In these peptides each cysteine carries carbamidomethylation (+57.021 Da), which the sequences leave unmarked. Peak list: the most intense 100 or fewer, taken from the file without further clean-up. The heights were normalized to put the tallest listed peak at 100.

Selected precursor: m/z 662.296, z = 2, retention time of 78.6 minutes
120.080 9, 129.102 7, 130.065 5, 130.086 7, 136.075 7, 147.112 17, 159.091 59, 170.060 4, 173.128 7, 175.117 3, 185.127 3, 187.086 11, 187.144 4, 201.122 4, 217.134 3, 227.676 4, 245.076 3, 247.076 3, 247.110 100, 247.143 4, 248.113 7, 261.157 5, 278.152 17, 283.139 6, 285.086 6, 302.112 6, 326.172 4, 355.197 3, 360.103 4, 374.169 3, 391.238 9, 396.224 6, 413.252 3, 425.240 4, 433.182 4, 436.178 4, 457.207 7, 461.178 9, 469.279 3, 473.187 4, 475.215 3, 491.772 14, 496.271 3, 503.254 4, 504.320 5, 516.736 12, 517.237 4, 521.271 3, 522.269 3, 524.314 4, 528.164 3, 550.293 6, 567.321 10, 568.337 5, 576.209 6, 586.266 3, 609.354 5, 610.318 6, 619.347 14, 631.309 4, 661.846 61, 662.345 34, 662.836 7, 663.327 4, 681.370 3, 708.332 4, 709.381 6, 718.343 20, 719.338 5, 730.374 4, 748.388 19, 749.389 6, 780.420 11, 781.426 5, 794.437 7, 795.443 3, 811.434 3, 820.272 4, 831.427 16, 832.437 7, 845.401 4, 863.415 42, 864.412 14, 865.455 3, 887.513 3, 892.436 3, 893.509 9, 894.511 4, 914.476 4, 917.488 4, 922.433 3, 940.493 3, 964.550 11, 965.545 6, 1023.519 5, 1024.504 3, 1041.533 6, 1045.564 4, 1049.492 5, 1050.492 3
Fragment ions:
129.102: y1-H2O
130.086: y1-NH3
136.075: imm Y
147.112: y1
159.091: imm W
245.076: internal DE
247.110: a2
248.113: a2 13C
278.152: y2
302.112: internal WD
360.103: internal DED
391.238: y3
433.182: a3
461.178: b3
473.187: internal DEDL
504.320: y4
516.736: y8-NH3 2+
517.237: y8-NH3 2+ 13C
576.209: b4
619.347: y5
730.374: y6-H2O
748.388: y6
749.389: y6 13C
820.272: b6
845.401: y7-H2O
863.415: y7
864.412: y7 13C
1049.492: y8
1050.492: y8 13C
Assignment: [Gln->pyro-Glu]-QYWDEDLLMK, 99%
Modifications: cyclisation to pyroglutamate on the N-terminus; Calculated monoisotopic mass: 1322.5853 Da; Bond coverage: 8 of 9; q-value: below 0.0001; Organism: Homo sapiens; Residues the ladder does not order: Q1-Y2

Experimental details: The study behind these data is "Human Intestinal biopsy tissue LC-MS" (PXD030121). Source species: Homo sapiens. The digesting enzyme was trypsin. Fragmentation: HCD; instrument: Orbitrap Exploris 480.